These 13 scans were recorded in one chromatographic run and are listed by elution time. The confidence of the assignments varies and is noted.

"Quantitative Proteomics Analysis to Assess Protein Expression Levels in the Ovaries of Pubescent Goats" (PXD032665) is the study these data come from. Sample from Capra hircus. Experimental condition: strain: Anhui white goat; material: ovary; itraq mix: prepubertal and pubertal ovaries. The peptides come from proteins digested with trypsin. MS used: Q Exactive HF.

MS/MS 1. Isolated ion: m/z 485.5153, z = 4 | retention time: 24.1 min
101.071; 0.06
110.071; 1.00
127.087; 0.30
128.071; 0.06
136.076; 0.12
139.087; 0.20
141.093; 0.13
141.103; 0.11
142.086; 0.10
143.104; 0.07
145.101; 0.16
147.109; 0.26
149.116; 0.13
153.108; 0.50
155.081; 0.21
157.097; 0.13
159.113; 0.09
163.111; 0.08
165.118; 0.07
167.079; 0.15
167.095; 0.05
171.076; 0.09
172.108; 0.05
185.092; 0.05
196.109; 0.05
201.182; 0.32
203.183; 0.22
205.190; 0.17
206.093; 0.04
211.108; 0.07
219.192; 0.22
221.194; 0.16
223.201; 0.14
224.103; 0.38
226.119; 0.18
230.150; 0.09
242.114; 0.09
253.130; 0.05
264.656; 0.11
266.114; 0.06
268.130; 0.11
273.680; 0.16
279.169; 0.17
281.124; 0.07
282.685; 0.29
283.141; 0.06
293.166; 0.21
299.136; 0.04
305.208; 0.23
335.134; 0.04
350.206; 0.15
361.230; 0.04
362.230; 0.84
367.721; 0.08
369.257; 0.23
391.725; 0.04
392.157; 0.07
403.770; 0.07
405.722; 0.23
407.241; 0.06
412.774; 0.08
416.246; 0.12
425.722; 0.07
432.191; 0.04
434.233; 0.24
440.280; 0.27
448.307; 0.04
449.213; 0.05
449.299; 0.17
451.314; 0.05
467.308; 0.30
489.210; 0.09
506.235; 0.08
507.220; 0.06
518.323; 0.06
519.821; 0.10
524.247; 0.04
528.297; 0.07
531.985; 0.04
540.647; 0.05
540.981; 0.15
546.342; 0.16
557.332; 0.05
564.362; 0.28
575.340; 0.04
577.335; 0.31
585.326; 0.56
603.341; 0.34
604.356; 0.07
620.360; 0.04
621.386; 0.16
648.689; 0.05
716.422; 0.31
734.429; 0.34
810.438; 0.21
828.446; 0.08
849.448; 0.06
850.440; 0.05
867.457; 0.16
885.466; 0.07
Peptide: unidentified
Measured neutral mass: 1938.032 Da

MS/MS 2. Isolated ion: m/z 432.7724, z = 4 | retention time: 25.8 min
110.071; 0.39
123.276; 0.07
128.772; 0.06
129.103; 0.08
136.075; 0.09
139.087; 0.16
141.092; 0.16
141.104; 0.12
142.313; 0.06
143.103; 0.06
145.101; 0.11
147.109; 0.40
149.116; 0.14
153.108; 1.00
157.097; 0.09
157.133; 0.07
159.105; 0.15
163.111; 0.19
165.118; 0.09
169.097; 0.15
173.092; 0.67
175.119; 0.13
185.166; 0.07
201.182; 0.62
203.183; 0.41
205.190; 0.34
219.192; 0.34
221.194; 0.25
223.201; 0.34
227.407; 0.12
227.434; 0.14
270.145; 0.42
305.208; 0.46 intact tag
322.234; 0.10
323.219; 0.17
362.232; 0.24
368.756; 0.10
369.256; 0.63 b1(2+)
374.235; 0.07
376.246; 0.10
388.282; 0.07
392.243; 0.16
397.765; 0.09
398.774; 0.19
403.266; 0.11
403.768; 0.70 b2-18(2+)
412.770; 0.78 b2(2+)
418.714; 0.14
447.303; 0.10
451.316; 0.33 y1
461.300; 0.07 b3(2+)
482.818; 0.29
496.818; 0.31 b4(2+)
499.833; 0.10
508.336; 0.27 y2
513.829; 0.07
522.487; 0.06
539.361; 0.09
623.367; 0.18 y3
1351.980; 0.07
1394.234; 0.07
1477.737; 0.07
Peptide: (itraq8)-K(itraq8)SPALDGK(itraq8)
P(correct): 95%
Modifications: an iTRAQ 8-plex tag on the N-terminus, an iTRAQ 8-plex tag on K1 and an iTRAQ 8-plex tag on K8; Molecular formula: C56[13C]21H134N19[15N]3O21; Mass error: -6.0 ppm; Explained intensity: 27%; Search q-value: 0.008; Measured neutral mass: 1727.060 Da

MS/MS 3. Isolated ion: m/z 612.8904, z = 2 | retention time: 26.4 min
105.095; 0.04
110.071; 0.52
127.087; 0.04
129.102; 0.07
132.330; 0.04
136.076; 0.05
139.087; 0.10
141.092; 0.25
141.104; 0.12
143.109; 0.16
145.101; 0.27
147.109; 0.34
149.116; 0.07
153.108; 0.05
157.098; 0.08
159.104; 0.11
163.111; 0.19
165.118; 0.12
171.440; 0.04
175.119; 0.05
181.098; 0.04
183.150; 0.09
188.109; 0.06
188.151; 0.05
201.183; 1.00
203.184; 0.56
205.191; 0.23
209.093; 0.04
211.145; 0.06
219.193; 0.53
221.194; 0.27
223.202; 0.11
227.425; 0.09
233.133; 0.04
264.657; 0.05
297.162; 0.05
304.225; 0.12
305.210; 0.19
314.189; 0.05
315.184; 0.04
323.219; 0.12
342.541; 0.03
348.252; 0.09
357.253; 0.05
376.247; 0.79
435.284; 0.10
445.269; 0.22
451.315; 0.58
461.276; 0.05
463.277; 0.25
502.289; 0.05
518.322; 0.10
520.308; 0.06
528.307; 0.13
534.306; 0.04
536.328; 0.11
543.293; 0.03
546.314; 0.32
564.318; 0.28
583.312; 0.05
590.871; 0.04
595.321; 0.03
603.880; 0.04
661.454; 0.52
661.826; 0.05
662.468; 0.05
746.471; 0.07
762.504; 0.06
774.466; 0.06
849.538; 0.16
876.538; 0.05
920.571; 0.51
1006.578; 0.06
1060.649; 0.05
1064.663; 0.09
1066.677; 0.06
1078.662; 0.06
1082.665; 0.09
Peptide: not identified
Measured neutral mass: 1223.766 Da

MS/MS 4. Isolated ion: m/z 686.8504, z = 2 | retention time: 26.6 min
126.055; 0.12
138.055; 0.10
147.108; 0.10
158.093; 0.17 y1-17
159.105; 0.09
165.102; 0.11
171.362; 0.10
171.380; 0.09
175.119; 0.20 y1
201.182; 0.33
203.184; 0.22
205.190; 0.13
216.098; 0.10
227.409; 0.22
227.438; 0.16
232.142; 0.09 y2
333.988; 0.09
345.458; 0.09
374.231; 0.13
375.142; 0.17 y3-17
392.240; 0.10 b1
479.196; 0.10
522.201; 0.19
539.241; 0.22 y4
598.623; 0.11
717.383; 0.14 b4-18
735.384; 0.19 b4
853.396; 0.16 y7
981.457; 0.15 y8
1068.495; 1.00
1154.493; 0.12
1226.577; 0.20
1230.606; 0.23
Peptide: (itraq8)-SQNTVFC(cam)GR
P(correct): 90%
Modifications: an iTRAQ 8-plex tag on the N-terminus and carbamidomethylation on C7; Molecular formula: C50[13C]7H93N18[15N]O18S; Mass error: -0.7 ppm; Explained intensity: 28%; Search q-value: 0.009; Protein: THO complex subunit 1 (THOC1, A0A452EQC7); Protein positions: 150-158; Taxon: Capra hircus; Measured neutral mass: 1371.686 Da

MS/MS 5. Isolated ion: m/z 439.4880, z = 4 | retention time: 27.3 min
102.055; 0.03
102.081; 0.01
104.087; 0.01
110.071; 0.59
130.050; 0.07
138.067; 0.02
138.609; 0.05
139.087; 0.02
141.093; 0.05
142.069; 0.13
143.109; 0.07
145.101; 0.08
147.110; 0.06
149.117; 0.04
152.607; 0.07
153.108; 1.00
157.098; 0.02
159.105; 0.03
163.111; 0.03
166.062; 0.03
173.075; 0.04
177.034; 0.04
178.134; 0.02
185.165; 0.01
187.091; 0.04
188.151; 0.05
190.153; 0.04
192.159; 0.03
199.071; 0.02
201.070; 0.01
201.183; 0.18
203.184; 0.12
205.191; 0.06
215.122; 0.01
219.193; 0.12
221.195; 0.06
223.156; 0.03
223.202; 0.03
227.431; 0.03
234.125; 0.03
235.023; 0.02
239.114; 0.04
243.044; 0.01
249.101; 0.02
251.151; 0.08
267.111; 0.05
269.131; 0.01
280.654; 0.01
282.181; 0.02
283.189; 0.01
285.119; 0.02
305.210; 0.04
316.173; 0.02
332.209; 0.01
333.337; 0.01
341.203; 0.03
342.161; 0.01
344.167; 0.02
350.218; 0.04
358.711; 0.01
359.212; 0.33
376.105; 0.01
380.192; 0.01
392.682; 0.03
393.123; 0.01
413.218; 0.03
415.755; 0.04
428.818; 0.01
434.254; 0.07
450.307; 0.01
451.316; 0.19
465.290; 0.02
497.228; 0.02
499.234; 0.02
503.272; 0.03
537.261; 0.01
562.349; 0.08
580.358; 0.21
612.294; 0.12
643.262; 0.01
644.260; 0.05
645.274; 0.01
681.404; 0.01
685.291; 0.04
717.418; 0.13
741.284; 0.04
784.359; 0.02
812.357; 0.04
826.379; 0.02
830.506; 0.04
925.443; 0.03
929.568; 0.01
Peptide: unknown
Measured neutral mass: 1753.923 Da

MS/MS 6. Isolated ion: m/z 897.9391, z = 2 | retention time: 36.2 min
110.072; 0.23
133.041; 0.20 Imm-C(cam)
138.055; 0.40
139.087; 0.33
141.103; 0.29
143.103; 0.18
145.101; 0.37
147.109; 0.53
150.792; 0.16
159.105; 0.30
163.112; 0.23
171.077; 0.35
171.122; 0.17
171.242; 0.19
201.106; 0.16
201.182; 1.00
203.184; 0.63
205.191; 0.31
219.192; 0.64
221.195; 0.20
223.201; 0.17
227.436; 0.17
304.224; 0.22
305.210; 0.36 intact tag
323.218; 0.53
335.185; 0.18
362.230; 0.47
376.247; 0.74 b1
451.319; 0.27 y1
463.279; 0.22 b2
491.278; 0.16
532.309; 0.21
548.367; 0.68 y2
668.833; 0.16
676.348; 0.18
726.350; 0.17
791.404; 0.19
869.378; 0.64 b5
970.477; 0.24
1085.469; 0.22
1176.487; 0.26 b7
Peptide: (itraq8)-ASC(cam)MDFC(cam)APK(itraq8)
P(correct): 85%
Modifications: an iTRAQ 8-plex tag on the N-terminus, carbamidomethylation on C3, carbamidomethylation on C7 and an iTRAQ 8-plex tag on K10; Molecular formula: C62[13C]14H123N19[15N]2O22S3; Mass error: -4.9 ppm; Explained intensity: 25%; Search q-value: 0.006; Measured neutral mass: 1793.864 Da

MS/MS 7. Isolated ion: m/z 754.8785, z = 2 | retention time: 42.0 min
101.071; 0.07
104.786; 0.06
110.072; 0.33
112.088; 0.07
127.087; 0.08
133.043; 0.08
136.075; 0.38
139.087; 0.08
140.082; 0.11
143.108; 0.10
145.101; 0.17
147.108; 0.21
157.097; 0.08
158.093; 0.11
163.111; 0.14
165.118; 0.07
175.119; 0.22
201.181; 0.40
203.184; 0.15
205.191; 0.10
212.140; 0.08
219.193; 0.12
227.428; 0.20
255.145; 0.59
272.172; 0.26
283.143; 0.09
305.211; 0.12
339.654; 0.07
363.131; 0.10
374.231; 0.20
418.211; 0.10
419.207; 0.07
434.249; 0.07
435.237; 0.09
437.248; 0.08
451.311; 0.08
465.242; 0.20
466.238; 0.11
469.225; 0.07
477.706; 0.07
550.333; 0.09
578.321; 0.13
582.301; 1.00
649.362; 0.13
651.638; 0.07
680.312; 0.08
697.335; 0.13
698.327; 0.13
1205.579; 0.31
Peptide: unknown
Measured neutral mass: 1507.742 Da

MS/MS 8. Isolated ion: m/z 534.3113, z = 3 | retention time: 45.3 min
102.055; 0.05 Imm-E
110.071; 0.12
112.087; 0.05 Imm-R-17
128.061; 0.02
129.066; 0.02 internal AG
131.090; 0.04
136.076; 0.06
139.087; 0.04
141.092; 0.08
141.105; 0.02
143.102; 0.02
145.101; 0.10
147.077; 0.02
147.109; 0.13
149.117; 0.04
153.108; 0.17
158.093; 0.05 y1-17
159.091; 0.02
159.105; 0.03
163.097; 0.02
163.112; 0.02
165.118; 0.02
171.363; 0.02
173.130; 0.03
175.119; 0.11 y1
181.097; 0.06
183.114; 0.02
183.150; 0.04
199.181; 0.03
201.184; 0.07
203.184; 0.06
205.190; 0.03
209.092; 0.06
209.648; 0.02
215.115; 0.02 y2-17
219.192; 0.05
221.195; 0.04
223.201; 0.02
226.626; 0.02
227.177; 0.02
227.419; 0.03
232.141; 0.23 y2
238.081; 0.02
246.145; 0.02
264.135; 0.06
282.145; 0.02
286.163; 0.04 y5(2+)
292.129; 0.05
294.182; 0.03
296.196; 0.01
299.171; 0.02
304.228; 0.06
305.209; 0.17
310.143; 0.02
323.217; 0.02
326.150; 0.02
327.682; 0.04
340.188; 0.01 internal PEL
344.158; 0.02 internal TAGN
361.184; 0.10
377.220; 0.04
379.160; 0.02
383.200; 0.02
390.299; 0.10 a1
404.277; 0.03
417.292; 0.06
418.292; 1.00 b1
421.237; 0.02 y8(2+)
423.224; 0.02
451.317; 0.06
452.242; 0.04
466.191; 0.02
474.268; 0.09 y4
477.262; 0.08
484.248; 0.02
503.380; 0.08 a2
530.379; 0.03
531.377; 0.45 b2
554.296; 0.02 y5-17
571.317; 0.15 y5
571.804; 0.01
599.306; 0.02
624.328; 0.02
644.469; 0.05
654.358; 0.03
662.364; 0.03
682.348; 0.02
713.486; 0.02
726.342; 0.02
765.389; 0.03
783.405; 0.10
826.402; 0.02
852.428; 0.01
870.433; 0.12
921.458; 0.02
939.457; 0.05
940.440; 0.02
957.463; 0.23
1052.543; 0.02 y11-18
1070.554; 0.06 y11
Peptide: (itraq8)-LIGTAGNVPELGR
P(correct): 50%
Measured neutral mass: 1599.912 Da

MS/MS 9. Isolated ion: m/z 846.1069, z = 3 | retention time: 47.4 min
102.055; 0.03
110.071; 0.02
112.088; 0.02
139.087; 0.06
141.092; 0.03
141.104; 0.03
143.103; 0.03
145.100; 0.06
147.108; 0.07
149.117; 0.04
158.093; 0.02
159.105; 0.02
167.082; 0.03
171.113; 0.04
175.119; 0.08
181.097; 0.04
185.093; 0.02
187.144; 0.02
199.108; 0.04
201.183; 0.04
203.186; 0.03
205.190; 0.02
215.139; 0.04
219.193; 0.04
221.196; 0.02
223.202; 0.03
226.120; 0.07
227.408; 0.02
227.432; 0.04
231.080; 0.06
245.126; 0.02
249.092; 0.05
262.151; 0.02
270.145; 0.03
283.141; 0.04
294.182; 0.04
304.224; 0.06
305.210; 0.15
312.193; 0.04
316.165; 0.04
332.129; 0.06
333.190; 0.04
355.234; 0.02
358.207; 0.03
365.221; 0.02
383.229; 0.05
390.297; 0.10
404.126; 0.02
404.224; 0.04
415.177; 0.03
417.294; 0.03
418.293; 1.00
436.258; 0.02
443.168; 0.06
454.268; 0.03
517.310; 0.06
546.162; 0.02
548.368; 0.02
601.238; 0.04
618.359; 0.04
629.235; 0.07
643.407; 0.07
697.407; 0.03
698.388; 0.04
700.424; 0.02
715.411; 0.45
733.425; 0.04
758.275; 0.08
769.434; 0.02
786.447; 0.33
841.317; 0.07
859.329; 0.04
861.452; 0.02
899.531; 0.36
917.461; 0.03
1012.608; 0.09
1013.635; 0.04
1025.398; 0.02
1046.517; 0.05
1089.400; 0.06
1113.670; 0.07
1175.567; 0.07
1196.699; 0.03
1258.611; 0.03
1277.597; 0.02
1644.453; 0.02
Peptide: unknown
Measured neutral mass: 2535.299 Da

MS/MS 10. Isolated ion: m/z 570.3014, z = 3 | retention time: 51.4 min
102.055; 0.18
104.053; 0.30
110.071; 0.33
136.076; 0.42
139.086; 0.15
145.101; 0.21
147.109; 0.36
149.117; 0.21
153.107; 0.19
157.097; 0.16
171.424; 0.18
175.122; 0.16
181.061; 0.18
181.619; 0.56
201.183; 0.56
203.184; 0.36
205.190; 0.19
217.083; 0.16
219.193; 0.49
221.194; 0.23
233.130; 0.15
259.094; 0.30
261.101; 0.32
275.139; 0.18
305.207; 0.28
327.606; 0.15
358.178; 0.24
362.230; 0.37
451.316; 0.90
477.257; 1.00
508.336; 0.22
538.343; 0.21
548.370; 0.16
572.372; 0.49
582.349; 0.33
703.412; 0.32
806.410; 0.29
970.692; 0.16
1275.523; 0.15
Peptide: none found
Measured neutral mass: 1707.882 Da

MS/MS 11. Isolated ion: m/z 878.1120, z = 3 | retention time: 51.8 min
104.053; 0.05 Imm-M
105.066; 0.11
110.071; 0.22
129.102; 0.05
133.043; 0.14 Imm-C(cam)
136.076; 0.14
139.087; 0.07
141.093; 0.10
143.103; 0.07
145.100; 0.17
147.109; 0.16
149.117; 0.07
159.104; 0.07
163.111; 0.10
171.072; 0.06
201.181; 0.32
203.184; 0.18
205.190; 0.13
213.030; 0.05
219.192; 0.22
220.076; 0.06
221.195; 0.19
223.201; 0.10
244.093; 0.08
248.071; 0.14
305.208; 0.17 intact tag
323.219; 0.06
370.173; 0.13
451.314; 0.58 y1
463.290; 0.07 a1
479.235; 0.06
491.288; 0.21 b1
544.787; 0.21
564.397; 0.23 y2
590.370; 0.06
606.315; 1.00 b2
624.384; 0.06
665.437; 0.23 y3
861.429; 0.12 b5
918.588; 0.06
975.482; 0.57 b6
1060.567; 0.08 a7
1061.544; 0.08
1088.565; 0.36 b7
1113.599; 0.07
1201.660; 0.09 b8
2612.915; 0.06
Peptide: (itraq8)-WDPTGNLLASC(cam)SDDMTLK(itraq8)
P(correct): 98%
Modifications: an iTRAQ 8-plex tag on the N-terminus, carbamidomethylation on C11 and an iTRAQ 8-plex tag on K18; Molecular formula: C99[13C]14H182N28[15N]2O37S2; Mass error: +0.3 ppm; Explained intensity: 51%; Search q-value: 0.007; Measured neutral mass: 2631.314 Da

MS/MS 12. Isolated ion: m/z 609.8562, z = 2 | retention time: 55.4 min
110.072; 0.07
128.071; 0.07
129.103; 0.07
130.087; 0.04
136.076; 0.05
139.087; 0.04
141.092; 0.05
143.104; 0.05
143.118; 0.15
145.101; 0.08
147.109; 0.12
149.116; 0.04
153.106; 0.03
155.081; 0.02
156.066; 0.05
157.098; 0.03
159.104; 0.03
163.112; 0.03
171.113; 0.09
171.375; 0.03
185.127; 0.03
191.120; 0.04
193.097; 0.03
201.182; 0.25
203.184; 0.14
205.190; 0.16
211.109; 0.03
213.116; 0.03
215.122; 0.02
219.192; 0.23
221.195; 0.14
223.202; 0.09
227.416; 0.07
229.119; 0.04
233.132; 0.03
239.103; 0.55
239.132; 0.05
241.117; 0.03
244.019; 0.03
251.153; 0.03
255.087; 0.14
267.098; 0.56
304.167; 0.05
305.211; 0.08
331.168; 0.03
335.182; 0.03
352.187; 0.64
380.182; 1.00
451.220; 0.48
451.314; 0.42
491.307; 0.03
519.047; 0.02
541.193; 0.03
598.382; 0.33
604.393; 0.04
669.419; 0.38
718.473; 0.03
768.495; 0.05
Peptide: unknown
Measured neutral mass: 1217.698 Da

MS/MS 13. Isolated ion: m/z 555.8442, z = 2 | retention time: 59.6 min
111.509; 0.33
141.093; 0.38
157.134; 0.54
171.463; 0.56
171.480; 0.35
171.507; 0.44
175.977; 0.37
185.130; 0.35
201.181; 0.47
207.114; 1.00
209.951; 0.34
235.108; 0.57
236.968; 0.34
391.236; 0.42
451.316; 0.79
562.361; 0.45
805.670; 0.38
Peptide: unidentified
Measured neutral mass: 1109.674 Da